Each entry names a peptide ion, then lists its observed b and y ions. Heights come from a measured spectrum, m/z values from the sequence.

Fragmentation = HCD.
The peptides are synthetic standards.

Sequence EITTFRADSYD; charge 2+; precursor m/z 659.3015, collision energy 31
<pre>
(134.0448) 0.180 <y1>,
(243.1339) 0.260 <b2>,
(297.1081) 0.230 <y2>,
(344.1816) 0.040 <b3>,
(384.1401) 0.020 <y3>,
(410.2216) 0.010 <b7²⁺>,
(726.3053) 0.140 <y6>,
(748.3988) 0.030 <b6>,
(819.4359) 0.020 <b7>,
(873.3737) 0.260 <y7>,
(934.4629) 0.100 <b8>,
(974.4214) 0.350 <y8>,
(1021.4949) 0.190 <b9>,
(1075.4691) 1.000 <y9>,
(1184.5582) 0.030 <b10>
</pre>

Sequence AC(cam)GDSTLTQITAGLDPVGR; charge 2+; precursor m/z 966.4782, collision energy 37
<pre>
(175.1190) 0.060 <y1>,
(232.0750) 0.090 <b2>,
(232.1404) 0.050 <y2>,
(289.0965) 0.020 <b3>,
(404.1234) 0.060 <b4>,
(428.2616) 1.000 <y4>,
(543.2885) 0.040 <y5>,
(656.3726) 0.010 <y6>,
(713.3940) 0.090 <y7>,
(784.4312) 0.080 <y8>,
(885.4789) 0.200 <y9>,
(998.5629) 0.130 <y10>,
(1126.6215) 0.090 <y11>,
(1227.6692) 0.180 <y12>,
(1340.7533) 0.070 <y13>,
(1441.8009) 0.030 <y14>,
(1528.8330) 0.020 <y15>,
(1700.8813) 0.010 <y17>
</pre>

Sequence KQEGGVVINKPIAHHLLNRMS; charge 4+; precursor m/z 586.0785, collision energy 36
<pre>
(106.0499) 0.062 <y1>,
(237.0903) 0.013 <y2>,
(254.1208) 0.013 <y4²⁺>,
(257.1608) 0.062 <b2>,
(367.2049) 0.013 <y6²⁺>,
(386.2034) 0.062 <b3>,
(393.1915) 0.025 <y3>,
(430.2363) 0.050 <y11³⁺>,
(435.7343) 0.388 <y7²⁺>,
(443.2249) 0.038 <b4>,
(472.9346) 0.025 <y12³⁺>,
(500.2463) 0.100 <b5>,
(504.2638) 0.175 <y8²⁺>,
(507.2344) 0.113 <y4>,
(510.9489) 0.025 <y13³⁺>,
(527.3062) 0.038 <b10²⁺>,
(536.9705) 0.025 <b15³⁺>,
(539.7823) 0.125 <y9²⁺>,
(548.6436) 0.025 <y14³⁺>,
(581.6664) 0.038 <y15³⁺>,
(596.3244) 0.088 <y10²⁺>,
(599.3148) 0.400 <b6>,
(620.3185) 0.413 <y5>,
(644.8508) 1.000 <y11²⁺>,
(652.7035) 0.025 <y18³⁺>,
(695.7177) 0.038 <y19³⁺>,
(698.3832) 0.363 <b7>,
(708.8983) 0.163 <y12²⁺>,
(733.4025) 0.450 <y6>,
(736.4226) 0.113 <b14²⁺>,
(765.9197) 0.225 <y13²⁺>,
(811.4672) 0.075 <b8>,
(822.4617) 0.138 <y14²⁺>,
(870.4614) 0.237 <y7>,
(871.9960) 0.062 <y15²⁺>,
(925.5101) 0.038 <b9>,
(978.5516) 0.025 <y18²⁺>,
(1007.5203) 0.088 <y8>,
(1078.5575) 0.062 <y9>,
(1191.6415) 0.013 <y10>,
(1288.6943) 0.062 <y11>
</pre>

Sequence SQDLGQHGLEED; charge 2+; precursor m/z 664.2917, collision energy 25
<pre>
(134.0448) 0.102 <y1>,
(216.0979) 0.580 <b2>,
(263.0874) 0.216 <y2>,
(331.1248) 0.500 <b3>,
(392.1300) 0.091 <y3>,
(444.2089) 0.114 <b4>,
(468.7303) 0.023 <b9²⁺>,
(501.2303) 0.034 <b5>,
(533.2516) 0.182 <b10²⁺>,
(562.2355) 0.023 <y5>,
(597.7729) 0.364 <b11²⁺>,
(620.7756) 0.045 <y11²⁺>,
(629.2889) 0.034 <b6>,
(699.2944) 0.136 <y6>,
(766.3478) 0.057 <b7>,
(823.3693) 0.045 <b8>,
(827.3530) 0.023 <y7>,
(884.3745) 0.580 <y8>,
(936.4534) 0.375 <b9>,
(997.4585) 0.284 <y9>,
(1065.4960) 0.557 <b10>,
(1112.4855) 1.000 <y10>,
(1194.5386) 0.034 <b11>
</pre>

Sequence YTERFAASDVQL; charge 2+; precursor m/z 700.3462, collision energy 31
<pre>
(132.1019) 0.040 <y1>,
(260.1605) 0.200 <y2>,
(265.1183) 0.060 <b2>,
(359.2289) 0.020 <y3>,
(420.2060) 0.050 <b7²⁺>,
(463.7220) 0.020 <b8²⁺>,
(521.2354) 0.280 <b9²⁺>,
(550.2620) 0.050 <b4>,
(570.7697) 0.020 <b10²⁺>,
(634.7990) 0.010 <b11²⁺>,
(697.3304) 0.030 <b5>,
(768.3675) 0.110 <b6>,
(839.4046) 0.150 <b7>,
(926.4366) 0.080 <b8>,
(1041.4636) 1.000 <b9>,
(1140.5320) 0.380 <b10>,
(1268.5906) 0.050 <b11>
</pre>

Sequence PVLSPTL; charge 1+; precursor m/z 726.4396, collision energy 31
<pre>
(197.1284) 0.680 <b2>,
(233.1496) 0.170 <y2>,
(310.2125) 0.440 <b3>,
(330.2024) 1.000 <y3>,
(397.2445) 0.710 <b4>,
(417.2344) 0.530 <y4>
</pre>

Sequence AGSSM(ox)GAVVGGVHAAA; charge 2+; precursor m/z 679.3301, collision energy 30
<pre>
(129.0659) 0.090 <b2>,
(161.0921) 0.020 <y2>,
(216.0979) 0.120 <b3>,
(232.1292) 0.030 <y3>,
(303.1299) 0.070 <b4>,
(369.1881) 0.500 <y4>,
(450.1653) 0.190 <b5>,
(468.2565) 0.050 <y5>,
(507.1868) 0.070 <b6>,
(525.2780) 0.160 <y6>,
(528.2687) 0.100 <y12²⁺>,
(563.7691) 0.200 <b13²⁺>,
(571.7848) 0.100 <y13²⁺>,
(578.2239) 0.170 <b7>,
(582.2994) 1.000 <y7>,
(599.2877) 0.150 <b14²⁺>,
(615.3008) 0.040 <y14²⁺>,
(634.8062) 0.100 <b15²⁺>,
(643.8115) 0.030 <y15²⁺>,
(681.3679) 0.850 <y8>,
(776.3607) 0.100 <b9>,
(780.4363) 0.560 <y9>,
(833.3822) 0.010 <b10>,
(851.4734) 0.160 <y10>,
(908.4948) 0.650 <y11>,
(989.4720) 0.040 <b12>,
(1055.5303) 0.140 <y12>,
(1142.5623) 0.030 <y13>,
(1229.5942) 0.010 <y14>
</pre>